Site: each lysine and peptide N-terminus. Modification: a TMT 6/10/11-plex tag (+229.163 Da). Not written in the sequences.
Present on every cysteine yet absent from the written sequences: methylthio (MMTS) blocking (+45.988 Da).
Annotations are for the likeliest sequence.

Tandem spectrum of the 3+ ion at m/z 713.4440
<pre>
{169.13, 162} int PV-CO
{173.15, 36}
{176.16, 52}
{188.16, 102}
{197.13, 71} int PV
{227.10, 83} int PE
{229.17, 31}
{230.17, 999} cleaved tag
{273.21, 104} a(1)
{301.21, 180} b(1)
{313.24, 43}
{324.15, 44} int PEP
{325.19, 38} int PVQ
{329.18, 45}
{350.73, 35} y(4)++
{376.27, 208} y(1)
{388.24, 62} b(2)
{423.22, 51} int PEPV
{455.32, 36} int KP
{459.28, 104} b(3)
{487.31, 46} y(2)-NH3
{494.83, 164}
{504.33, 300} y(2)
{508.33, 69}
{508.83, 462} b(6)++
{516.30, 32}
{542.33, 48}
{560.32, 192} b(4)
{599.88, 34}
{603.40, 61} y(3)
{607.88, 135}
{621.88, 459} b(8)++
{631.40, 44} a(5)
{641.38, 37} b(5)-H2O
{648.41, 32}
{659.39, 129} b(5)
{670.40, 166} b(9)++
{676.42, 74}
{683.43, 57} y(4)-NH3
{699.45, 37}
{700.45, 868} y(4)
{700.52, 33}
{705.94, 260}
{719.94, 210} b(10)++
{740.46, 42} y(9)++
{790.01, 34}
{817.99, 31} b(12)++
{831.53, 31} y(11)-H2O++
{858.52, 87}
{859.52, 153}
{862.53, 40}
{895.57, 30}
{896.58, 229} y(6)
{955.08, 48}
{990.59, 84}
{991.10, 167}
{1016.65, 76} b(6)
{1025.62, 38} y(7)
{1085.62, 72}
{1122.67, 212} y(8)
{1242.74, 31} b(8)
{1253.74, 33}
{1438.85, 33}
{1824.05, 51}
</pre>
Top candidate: ASATVKPEPVPVQK
Assignment confidence: 99%
Alternative assignments: -
Modifications: only the fixed ones | Formula: C89[13C]12H171N20[15N]3O26 | Monoisotopic mass: 2137.3079 Da | Precursor error: +1.0 ppm | Intensity explained: 74% | Bonds covered: 13 of 13 | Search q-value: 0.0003 | From protein: PDZ and LIM domain 5 (PDLIM5, A0A5F9CH65) | Location: 142-155 | Observed mass: 2137.310 Da | Residues the ladder does not order: none

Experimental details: The sample comes from Oryctolagus cuniculus. Recorded for this sample: strain: New Zealand White; material: left ventricular myocardium; tmt channels: daunorubicin-treated and saline control, 3 animals each. The protease used was trypsin. Acquired on Q Exactive with HCD.